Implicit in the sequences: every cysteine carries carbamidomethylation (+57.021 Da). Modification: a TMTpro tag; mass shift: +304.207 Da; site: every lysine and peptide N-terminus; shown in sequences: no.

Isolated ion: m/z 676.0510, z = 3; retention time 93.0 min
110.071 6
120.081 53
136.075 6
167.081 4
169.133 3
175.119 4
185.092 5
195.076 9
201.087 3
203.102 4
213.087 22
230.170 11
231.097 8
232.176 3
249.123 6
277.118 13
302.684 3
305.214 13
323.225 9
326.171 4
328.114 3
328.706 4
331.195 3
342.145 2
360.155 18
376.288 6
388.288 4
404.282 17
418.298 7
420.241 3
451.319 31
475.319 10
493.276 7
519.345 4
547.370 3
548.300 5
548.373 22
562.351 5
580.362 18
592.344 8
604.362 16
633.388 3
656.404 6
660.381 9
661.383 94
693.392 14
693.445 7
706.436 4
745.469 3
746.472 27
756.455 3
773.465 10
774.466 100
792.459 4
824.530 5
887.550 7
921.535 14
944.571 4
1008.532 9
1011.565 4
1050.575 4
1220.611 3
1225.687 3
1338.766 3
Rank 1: GMVTVTDPDLIEK
Confidence: strong, 90%
Molecular formula: C77[13C]14H154N16[15N]4O28S
Calculated mass: 2025.1313 Da
Mass error: -0.1 ppm
Neutral mass: 2025.131 Da
Residues the ladder does not order: G1-M2, T6-D7, P8-D9
What each peak is: 305.21: whole tag | 451.32: y1 | 493.28: b2 | 562.35: y2-H2O | 580.36: y2 | 592.34: b3 | 693.39: b4 | 693.45: y3 | 792.46: b5 | 1008.53: b7 | 1220.61: b9

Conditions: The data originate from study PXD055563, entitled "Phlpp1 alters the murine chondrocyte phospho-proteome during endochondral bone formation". The sample was taken from Mus musculus. The sample: material: chondrocytes; extract: total protein (unenriched); fraction: 01. The peptides result from digestion with trypsin. Tandem mass spectra were obtained on Orbitrap Fusion Lumos.